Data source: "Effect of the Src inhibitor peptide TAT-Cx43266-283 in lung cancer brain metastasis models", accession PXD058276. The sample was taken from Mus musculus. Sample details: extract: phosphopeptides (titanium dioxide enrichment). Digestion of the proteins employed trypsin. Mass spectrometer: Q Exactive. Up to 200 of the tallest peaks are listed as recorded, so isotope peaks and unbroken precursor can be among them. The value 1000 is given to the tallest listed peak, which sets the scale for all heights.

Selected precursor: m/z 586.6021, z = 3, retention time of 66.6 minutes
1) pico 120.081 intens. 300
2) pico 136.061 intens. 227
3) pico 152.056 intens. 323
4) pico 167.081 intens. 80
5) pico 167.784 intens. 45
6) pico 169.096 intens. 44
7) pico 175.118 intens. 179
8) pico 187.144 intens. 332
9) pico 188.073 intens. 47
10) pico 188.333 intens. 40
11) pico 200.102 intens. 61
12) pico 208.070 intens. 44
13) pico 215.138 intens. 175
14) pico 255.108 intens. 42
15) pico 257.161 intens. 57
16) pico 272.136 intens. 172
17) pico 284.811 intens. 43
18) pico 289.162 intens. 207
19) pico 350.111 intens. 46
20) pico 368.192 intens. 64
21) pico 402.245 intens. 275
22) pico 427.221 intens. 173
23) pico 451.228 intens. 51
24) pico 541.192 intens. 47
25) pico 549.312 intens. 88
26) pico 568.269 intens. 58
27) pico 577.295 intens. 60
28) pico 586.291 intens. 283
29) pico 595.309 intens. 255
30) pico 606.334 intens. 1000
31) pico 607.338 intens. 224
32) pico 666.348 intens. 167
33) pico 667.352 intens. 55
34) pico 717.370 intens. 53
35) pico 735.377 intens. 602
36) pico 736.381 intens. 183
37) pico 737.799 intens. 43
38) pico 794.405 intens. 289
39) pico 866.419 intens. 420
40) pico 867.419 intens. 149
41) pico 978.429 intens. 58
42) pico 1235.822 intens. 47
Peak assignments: 175.118: y1 +R; 289.162: y2 +N; 402.245: y3 +L; 549.312: y4 +F; 606.334: y5 +G; 735.377: y6 +E; 368.192: y6²⁺; 866.419: y7 +M; 215.138: b2 +TL; 272.136: y2-NH3; 717.370: y6-H2O; 427.221: b4-H3PO4; 595.309: b6-H3PO4; 666.348: b7-H3PO4; 794.405: b8-H3PO4; 187.144: a2; 169.096: PA internal; 200.102: AQ internal; 350.111: T(ph)PA internal; 120.081: F immonium; 607.338: y5 M+1; 667.352: b7-H3PO4 M+1; 736.381: y6 M+1; 867.419: y7 M+1
Top hit: TLET(ph)PAAQMEGFLNR (near certain, 98%)
PTMs: phosphorylation on T4 | Elemental formula: C72H117N20O27PS | Theoretical neutral mass: 1756.7855 Da | Matched intensity: 78% | Cleavages seen: 8 of 14 | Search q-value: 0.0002 | Neutral mass: 1756.784 Da